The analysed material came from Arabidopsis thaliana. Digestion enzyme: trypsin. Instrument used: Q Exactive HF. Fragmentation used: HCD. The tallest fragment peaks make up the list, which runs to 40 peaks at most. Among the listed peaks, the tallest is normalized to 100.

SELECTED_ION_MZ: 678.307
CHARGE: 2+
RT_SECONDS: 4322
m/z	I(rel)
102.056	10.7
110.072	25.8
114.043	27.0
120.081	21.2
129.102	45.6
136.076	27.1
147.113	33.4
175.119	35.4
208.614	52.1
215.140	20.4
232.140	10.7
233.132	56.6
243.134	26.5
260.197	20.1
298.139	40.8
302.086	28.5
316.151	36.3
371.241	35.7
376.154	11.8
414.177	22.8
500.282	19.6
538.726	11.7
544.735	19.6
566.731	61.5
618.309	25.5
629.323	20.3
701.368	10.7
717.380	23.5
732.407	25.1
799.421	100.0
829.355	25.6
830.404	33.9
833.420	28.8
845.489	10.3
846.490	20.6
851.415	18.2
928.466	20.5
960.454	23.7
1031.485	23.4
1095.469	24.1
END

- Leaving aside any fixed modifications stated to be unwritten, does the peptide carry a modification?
  Yes, modified as follows: oxidation on M1 and oxidation on M4.

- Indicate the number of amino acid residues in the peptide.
  11 residues.

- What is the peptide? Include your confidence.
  {"M[Oxidation]LDM[Oxidation]GFEEPVR": "highly likely, 90%"}

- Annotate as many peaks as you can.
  {"y1": 175.119, "y3": 371.241, "y4": 500.282, "y5": 629.323, "y7": 833.420, "y9": 1095.469, "b3": 376.154, "y9-CH4SO": 1031.485, "a2": 233.132, "imm. E": 102.056, "imm. F": 120.081}

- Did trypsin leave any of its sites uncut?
  Zero missed sites.

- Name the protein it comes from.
  DEAD-box ATP-dependent RNA helicase 5 (RH5, Q9C551), residues 277 to 287; the same sequence is also encoded elsewhere (other genes: 2).